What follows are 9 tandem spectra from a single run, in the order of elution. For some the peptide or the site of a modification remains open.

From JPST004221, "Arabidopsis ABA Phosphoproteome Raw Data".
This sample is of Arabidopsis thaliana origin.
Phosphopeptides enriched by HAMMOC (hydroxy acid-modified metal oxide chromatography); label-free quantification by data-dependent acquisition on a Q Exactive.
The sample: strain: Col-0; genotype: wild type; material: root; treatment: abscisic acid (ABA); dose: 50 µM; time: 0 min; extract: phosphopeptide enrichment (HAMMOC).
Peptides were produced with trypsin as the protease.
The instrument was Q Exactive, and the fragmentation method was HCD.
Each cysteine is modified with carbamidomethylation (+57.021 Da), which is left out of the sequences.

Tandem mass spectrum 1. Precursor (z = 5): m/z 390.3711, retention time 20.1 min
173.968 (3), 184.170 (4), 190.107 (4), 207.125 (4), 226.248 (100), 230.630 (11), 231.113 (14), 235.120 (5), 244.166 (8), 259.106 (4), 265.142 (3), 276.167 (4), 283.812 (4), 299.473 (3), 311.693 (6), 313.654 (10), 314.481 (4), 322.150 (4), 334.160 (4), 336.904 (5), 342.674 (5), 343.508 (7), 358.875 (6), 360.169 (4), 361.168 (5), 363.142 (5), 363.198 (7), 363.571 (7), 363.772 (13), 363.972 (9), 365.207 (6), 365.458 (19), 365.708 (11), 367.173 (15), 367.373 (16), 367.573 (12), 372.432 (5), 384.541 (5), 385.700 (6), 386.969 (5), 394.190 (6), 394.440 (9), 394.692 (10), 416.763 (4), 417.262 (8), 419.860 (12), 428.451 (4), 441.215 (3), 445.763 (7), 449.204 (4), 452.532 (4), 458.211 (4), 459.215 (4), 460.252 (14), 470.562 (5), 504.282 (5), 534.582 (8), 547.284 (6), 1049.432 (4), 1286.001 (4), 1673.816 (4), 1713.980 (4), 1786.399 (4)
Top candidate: EFS(ph)PSHHHQPHSPSTR
How sure: 70%
Lower-ranked matches: EFSPS(ph)HHHQPHSPSTR (prob. 15%)
Same sequence; the site is what is uncertain.
Labelled peaks (best match): y4^2 (230.630); b2-18 (259.106); y5-18^2 (265.142); y2 (276.167); y6-17^2 (334.160); y6^2 (342.674); y3 (363.198); precursor-17^5 (386.969); y4 (460.252); y5 (547.284)

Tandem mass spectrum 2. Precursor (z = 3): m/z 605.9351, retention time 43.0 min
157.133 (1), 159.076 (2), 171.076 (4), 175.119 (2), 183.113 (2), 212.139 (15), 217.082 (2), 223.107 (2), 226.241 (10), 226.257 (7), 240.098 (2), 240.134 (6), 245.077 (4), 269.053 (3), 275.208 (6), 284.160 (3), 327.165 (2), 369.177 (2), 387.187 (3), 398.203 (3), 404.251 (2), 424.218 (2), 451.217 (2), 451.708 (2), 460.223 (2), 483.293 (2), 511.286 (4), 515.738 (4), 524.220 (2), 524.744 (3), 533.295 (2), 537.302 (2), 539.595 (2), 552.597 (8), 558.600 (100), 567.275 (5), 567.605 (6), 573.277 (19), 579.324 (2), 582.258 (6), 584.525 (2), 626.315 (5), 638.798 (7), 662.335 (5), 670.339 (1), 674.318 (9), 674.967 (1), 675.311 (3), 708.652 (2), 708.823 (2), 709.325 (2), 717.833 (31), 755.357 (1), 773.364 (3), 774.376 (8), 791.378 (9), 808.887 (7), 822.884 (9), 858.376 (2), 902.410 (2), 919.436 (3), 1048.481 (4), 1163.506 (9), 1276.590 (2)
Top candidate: TS(ph)LSAIDEQEEEEKK
How sure: 90%
Lower-ranked matches: T(ph)SLSAIDEQEEEEKK (prob. 5%)
Same sequence; the site is what is uncertain.
Matched intensity: 45%
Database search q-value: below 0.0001
Labelled peaks (best match): internal SA (159.076); b2-98 (171.076); internal DE-28 (217.082); internal DE (245.077); b2 (269.053); y2 (275.208); b3-98 (284.160); y6-18^2 (387.187); y3 (404.251); y7-18^2 (451.217); y7-17^2 (451.708); y7^2 (460.223); y8-18^2 (515.738); y8^2 (524.744); y4 (533.295); precursor-98^3 (573.277); y9^2 (582.258); y10^2 (638.798); y5 (662.335); b7-98 (670.339); y11^2 (674.318); y12-18^2 (708.823); y12-17^2 (709.325); y12^2 (717.833); y6-18 (773.364); y13^2 (774.376); y6 (791.378); y14-98^2 (808.887); y7-17 (902.410); y7 (919.436); y8 (1048.481); y9 (1163.506); y10 (1276.590)

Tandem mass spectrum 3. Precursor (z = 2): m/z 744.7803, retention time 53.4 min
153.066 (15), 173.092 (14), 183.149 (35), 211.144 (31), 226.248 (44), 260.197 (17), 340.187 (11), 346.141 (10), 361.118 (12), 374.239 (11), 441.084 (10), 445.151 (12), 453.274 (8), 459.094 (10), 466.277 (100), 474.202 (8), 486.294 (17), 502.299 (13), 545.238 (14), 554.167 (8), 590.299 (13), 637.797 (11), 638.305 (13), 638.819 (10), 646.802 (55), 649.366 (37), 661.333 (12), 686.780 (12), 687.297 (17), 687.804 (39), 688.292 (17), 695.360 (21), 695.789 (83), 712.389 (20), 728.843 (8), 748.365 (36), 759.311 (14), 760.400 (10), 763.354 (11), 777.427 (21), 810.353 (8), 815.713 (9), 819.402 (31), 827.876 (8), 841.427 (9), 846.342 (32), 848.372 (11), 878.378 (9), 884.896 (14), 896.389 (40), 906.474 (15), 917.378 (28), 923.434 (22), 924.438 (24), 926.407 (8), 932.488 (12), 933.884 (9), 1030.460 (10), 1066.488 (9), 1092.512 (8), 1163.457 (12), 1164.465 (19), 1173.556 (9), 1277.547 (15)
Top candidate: M(ox)S(ph)GSLASAGSVS(ph)MK
How sure: 85%
Matched intensity: 28%
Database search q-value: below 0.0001
Labelled peaks: b4-98 (361.118); b4-18 (441.084); y3 (445.151); b4 (459.094); b5-98 (474.202); b6-98 (545.238); b5-18 (554.167); y6-98 (590.299); y7-98 (661.333); precursor-98^2 (695.789); y8-98 (748.365); y7 (759.311); y9-98 (819.402); y8 (846.342); y9 (917.378); y10-98 (932.488); y10 (1030.460)

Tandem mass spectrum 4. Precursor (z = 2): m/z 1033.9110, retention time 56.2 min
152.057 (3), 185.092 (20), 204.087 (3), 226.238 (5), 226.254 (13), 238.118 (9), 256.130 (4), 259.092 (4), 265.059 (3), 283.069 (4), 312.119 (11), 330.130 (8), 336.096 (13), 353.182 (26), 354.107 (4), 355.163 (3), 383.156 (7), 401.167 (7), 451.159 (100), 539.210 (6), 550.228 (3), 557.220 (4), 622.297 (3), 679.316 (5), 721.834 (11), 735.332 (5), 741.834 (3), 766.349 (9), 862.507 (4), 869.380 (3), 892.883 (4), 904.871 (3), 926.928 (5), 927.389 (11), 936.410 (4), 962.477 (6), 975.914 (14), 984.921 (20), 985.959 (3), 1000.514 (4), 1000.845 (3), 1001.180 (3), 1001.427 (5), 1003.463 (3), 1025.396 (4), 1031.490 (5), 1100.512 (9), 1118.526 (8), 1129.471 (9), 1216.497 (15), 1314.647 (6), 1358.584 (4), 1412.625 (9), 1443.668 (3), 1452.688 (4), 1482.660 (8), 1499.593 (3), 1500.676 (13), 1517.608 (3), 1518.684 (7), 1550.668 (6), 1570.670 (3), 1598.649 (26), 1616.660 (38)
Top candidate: EEAASS(ph)PVSGAADHQVPAS(ph)P
How sure: 75%
Lower-ranked matches: EEAAS(ph)SPVSGAADHQVPAS(ph)P (prob. 20%)
Same sequence; the site is what is uncertain.
Labelled peaks (best match): y2-98 (185.092); y3-98 (256.130); b2 (259.092); y2-18 (265.059); y2 (283.069); b3-18 (312.119); b3 (330.130); y3-18 (336.096); y4-98 (353.182); y3 (354.107); b4-18 (383.156); b4 (401.167); y4 (451.159); y5 (550.228); b6-98 (557.220); b18^2 (892.883); y18^2 (904.871); b19-98^2 (927.389); precursor-98^2 (984.921); precursor-17^2 (1025.396); y11-98 (1031.490); y12-98 (1118.526); y11 (1129.471); y12 (1216.497); y14-98 (1314.647); y14 (1412.625); b15-18 (1499.593); b15 (1517.608); b16-98 (1518.684); b16-18 (1598.649); b16 (1616.660)

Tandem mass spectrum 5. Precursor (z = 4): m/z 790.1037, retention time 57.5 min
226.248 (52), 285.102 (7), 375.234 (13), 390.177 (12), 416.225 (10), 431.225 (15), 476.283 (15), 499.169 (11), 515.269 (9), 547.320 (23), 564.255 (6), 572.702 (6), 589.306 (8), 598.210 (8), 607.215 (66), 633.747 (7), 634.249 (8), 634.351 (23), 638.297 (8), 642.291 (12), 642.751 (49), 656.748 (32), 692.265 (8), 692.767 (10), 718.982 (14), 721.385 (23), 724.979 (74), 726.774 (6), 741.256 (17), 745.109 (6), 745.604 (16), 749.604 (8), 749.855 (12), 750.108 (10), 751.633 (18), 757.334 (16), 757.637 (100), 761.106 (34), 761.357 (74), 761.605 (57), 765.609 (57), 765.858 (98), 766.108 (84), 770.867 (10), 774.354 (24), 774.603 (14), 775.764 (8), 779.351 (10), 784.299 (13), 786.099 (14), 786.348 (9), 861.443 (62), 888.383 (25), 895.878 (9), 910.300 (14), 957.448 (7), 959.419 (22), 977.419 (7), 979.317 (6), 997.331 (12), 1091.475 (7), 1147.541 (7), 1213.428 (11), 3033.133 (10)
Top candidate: YS(ph)SLRAPSSSEGWEHQQPATVHGYQM(ox)K
How sure: 30%
Lower-ranked matches: YSS(ph)LRAPSSSEGWEHQQPATVHGYQM(ox)K (prob. 20%)
Same sequence; the site is what is uncertain.
Labelled peaks (best match): y6^2 (390.177); b5-98 (589.306); y16^3 (638.297); y5 (642.291); precursor-98^4 (765.609); precursor-98^4 M+1 (765.858); precursor-98^4 M+2 (766.108); y13^2 (770.867); y6 (779.351); y10 (1147.541)

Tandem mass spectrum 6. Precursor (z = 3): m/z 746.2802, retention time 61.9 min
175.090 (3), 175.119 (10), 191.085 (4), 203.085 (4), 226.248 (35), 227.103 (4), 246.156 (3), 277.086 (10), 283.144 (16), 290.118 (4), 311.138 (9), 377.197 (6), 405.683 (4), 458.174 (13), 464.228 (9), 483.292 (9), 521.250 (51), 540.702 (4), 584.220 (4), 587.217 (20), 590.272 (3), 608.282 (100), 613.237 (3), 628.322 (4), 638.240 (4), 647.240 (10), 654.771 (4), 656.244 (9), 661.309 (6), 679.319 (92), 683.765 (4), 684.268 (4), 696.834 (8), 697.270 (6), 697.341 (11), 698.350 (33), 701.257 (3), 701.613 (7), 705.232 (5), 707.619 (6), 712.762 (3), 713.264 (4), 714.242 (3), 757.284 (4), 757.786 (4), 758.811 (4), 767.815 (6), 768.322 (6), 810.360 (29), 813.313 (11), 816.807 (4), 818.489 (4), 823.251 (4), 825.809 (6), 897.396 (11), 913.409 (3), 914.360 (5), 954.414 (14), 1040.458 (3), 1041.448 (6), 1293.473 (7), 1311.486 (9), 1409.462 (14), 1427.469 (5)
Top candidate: FYM(ox)EPETS(ph)DSGSMASGSMAR
How sure: 90%
Matched intensity: 67%
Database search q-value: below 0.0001
Labelled peaks: internal MA-28 (175.090); y1 (175.119); internal MA (203.085); internal EP (227.103); y2 (246.156); internal M(ox)E (277.086); a2 (283.144); internal SMA (290.118); b2 (311.138); y3 (377.197); y8^2 (405.683); b3 (458.174); y4 (464.228); y5 (521.250); b4 (587.217); y6-18 (590.272); y6 (608.282); y7-18 (661.309); y7 (679.319); b5 (684.268); y14^2 (712.762); y14^2 M+1 (713.264); y8 (810.360); b6 (813.313); y16-18^2 (816.807); y16^2 (825.809); y9 (897.396); b7 (914.360); y10 (954.414); y11 (1041.448); b12-18 (1409.462); b12 (1427.469)

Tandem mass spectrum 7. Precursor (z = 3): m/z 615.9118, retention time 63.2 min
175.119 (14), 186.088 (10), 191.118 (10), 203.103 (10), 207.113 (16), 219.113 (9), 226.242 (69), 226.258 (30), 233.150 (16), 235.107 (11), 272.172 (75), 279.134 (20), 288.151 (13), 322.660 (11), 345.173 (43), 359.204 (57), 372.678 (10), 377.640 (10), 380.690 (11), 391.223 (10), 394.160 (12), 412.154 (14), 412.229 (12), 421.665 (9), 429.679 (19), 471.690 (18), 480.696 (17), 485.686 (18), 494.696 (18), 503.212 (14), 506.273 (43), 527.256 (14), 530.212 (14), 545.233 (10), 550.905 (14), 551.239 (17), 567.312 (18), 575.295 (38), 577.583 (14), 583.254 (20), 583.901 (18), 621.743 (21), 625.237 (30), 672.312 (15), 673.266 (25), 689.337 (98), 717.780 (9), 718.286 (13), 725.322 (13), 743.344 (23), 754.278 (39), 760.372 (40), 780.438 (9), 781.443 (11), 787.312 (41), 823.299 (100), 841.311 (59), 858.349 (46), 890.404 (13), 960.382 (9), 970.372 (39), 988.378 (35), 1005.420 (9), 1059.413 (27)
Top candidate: SRS(ph)VDESFANS(ph)FSPR
How sure: 65%
Lower-ranked matches: S(ph)RSVDESFANS(ph)FSPR (prob. 30%)
Same sequence; the site is what is uncertain.
Labelled peaks (best match): y1 (175.119); internal AN (186.088); internal FA-28 (191.118); internal SF-28 (207.113); internal FA (219.113); internal SF (235.107); y2 (272.172); y5-98^2 (288.151); y6-98^2 (345.173); y3 (359.204); b6^2 (377.640); y7-98^2 (380.690); y6^2 (394.160); b7-18^2 (412.154); b4-98 (412.229); y7^2 (429.679); b8-18^2 (485.686); b8^2 (494.696); y8^2 (503.212); y4 (506.273); b5-98 (527.256); b9^2 (530.212); y5-98 (575.295); precursor-98^3 (583.254); b11-98^2 (621.743); b5 (625.237); y5 (673.266); y6-98 (689.337); b6 (754.278); y7-98 (760.372); y6 (787.312); b7-18 (823.299); b7 (841.311); y7 (858.349); b8-98 (890.404); a8 (960.382); b8-18 (970.372); b8 (988.378); y8 (1005.420); b9 (1059.413)

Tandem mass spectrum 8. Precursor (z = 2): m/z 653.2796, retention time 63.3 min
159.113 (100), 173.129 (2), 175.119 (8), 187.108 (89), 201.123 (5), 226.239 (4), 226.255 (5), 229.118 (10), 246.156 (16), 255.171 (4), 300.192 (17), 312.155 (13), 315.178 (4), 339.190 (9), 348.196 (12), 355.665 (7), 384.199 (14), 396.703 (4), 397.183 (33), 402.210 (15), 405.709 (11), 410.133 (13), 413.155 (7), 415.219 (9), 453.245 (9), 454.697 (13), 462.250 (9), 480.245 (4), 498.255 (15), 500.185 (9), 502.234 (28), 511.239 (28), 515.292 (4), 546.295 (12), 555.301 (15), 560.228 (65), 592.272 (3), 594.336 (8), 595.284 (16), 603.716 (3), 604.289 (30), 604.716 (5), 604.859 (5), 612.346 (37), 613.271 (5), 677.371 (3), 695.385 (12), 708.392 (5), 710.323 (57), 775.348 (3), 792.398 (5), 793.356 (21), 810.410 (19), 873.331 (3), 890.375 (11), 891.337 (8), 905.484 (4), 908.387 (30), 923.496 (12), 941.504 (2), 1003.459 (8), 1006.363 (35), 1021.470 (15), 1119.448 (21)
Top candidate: SVLDT(ph)PLSS(ph)AR
How sure: 98%
Matched intensity: 73%
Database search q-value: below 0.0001
Labelled peaks: a2 (159.113); internal LS-28 (173.129); y1 (175.119); b2 (187.108); internal LS (201.123); internal LD (229.118); y2 (246.156); b3 (300.192); y3-98 (315.178); y6^2 (355.665); y7-98^2 (397.183); y4-98 (402.210); internal LDT(ph) (410.133); y3 (413.155); b4 (415.219); y8-98^2 (454.697); b5-98 (498.255); y4 (500.185); y9-98^2 (511.239); y5-98 (515.292); y9^2 (560.228); precursor-98^2 (604.289); y6-98 (612.346); y5 (613.271); b7-98 (708.392); y6 (710.323); y7-98 (793.356); y7-18 (873.331); y7 (891.337); y8-98 (908.387); y8 (1006.363); y9-98 (1021.470); y9 (1119.448)

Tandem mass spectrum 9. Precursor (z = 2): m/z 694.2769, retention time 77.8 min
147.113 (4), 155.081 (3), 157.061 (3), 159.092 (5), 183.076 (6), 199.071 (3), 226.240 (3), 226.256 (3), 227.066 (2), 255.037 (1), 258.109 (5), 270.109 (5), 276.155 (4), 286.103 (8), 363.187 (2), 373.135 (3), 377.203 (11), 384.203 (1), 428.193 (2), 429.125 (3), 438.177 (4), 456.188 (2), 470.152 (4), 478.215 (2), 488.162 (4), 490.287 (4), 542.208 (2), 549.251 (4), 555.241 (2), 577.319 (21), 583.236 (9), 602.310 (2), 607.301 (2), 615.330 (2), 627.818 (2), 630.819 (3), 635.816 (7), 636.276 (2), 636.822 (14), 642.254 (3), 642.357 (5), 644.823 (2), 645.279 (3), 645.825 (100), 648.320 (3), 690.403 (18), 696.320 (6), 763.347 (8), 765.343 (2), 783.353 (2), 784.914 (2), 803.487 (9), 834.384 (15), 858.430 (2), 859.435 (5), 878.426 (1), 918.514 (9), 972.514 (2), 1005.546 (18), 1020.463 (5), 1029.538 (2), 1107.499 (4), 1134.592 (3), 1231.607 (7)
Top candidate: (ac)-S(ph)ASWADVADSEK
How sure: 98%
Matched intensity: 18%
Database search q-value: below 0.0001
Labelled peaks: y1 (147.113); W immonium (159.092); b2-98 (183.076); b3-98 (270.109); y2 (276.155); y3 (363.187); b4-98 (456.188); y4 (478.215); y5 (549.251); b6-98 (642.254); precursor-98^2 (645.279); y6 (648.320); y7 (763.347); y8 (834.384); y9 (1020.463); y10 (1107.499)